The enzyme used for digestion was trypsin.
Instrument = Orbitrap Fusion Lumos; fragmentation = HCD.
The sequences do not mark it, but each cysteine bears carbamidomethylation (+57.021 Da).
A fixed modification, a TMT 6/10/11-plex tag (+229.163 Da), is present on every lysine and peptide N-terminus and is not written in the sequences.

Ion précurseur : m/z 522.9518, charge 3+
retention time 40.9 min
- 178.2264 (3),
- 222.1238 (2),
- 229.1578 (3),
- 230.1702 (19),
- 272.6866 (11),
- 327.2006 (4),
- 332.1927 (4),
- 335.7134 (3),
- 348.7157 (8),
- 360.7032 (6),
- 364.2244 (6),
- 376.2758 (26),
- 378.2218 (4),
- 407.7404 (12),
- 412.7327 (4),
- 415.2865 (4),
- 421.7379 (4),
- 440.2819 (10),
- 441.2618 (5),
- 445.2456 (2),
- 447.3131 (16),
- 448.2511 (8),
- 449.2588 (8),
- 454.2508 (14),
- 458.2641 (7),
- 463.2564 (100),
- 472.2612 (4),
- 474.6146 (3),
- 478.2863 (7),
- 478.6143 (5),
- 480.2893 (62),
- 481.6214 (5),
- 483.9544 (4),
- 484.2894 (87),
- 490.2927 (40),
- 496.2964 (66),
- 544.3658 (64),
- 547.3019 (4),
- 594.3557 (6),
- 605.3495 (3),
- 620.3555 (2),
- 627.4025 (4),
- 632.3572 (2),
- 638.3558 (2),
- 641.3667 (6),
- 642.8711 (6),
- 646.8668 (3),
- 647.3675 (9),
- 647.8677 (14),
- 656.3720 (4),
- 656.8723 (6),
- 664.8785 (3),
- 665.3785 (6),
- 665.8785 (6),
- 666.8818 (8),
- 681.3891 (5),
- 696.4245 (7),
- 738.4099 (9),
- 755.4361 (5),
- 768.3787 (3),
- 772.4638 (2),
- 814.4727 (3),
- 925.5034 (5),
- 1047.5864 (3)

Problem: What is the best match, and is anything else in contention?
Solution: ARPGSGST(+79.97)PAK
Estimated confidence: strong
Other possibilities: ARPGSGS(+79.97)TPAK [very weak]
Too few site-determining ions to place the modification firmly.

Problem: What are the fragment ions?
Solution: b8-98^2+ 463.2564; y3 544.3658; p-98^3+ 490.2927; y1 376.2758; tag ion 230.1702; y2 447.3131; y3^2+ 272.6866; b2-17 440.2819; b6-17 738.4099; b4-17 594.3557; b8-98 925.5034; b5-17 681.3891; b6 755.4361; y4-98 627.4025; b7-18^2+ 412.7327; b10-98^2+ 547.3019; b6^2+ 378.2218; b7^2+ 421.7379; b2^2+ 229.1578

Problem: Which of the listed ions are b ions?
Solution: b2, b6 and b7.